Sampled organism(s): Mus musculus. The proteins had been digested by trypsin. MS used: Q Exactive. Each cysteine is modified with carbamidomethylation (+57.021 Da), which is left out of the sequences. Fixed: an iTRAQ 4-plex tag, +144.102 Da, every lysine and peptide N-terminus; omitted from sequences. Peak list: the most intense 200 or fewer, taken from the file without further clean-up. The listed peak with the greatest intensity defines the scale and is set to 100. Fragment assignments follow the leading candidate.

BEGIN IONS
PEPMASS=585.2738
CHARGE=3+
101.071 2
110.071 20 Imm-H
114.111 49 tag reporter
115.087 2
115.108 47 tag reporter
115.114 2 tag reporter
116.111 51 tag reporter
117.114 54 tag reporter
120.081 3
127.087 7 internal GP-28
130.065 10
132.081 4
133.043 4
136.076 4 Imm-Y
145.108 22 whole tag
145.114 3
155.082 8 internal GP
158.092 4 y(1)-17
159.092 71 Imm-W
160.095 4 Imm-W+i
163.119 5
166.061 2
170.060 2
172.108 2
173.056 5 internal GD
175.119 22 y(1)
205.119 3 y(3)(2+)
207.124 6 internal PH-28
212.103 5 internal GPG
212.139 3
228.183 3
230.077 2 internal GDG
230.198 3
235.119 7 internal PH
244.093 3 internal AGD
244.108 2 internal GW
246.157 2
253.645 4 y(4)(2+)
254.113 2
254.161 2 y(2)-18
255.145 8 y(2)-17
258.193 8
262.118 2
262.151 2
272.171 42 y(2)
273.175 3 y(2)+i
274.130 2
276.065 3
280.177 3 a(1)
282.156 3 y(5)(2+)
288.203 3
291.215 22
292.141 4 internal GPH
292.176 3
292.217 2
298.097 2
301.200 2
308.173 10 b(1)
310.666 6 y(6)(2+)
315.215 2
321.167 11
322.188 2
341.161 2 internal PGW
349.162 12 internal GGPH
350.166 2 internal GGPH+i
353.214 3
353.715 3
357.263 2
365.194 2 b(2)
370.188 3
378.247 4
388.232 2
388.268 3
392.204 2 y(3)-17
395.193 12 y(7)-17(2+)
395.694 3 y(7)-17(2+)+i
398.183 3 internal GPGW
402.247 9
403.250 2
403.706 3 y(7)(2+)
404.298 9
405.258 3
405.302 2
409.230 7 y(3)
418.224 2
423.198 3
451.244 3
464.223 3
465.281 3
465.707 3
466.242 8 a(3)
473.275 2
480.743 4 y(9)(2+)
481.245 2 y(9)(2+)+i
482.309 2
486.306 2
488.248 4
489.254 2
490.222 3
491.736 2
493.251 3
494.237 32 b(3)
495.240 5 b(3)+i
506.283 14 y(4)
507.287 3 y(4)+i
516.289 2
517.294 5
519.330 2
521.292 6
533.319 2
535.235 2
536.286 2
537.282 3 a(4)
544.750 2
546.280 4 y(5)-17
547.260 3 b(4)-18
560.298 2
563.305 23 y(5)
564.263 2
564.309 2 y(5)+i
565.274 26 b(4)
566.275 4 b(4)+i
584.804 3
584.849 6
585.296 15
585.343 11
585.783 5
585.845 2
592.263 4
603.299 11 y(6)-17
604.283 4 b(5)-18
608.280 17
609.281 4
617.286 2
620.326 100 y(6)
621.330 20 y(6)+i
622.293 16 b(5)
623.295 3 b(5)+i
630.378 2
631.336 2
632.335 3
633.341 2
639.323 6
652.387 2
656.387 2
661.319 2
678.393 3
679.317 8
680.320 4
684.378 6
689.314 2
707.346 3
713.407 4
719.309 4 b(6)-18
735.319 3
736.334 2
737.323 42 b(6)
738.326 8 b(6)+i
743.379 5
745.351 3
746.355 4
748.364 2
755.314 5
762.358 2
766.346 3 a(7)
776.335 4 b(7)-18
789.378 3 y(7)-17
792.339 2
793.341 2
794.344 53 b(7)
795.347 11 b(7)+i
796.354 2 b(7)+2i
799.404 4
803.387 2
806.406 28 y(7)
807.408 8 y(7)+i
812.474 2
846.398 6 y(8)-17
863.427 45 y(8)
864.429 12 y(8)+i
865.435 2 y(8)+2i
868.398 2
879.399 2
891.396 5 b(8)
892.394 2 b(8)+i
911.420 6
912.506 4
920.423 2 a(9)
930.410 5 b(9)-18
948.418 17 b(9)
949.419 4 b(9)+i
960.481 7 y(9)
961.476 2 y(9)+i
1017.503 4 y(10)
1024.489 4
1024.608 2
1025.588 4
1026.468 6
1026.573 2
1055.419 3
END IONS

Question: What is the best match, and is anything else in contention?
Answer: YGEAGDGPGWGGPHPR
Estimated confidence: 99%

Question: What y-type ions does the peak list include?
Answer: y1, y2, y3, y4, y5, y6, y7, y8, y9 and y10.

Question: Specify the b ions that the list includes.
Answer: b1, b2, b3, b4, b5, b6, b7, b8 and b9.

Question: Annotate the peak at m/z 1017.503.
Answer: The ion y(10) accounts for m/z 1017.503: the last 10 residues (GPGWGGPHPR), charge 1+.

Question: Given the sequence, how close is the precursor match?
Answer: The deviation from the calculated m/z of 585.2769 is -5.4 ppm.